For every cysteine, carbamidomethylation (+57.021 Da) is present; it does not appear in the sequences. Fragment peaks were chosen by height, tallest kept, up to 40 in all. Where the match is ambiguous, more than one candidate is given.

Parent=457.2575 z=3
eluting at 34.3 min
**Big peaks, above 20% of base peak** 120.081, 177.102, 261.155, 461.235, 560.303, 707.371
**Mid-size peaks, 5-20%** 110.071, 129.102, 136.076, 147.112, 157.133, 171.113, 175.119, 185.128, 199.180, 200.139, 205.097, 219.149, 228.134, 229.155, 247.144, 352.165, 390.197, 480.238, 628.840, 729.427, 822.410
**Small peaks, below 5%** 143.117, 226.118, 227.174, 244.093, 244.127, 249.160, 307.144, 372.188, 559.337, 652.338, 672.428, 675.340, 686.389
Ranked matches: {"IALLHFADGEKR": 0.98}
Modifications: none | Precursor error: -0.5 ppm | Intensity explained: 32% | Bond coverage: 6 of 11 | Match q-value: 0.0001 | Order not shown by the fragments: A7-K11
Marked peaks:
* 110.071 = immonium H
* 120.081 = immonium F
* 157.133 = a2
* 175.119 = y1
* 185.128 = b2
* 244.093 = int ADG
* 480.238 = y8(2+)
* 628.840 = y11(2+)
* 675.340 = y6
* 822.410 = y7

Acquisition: The digesting enzyme was trypsin.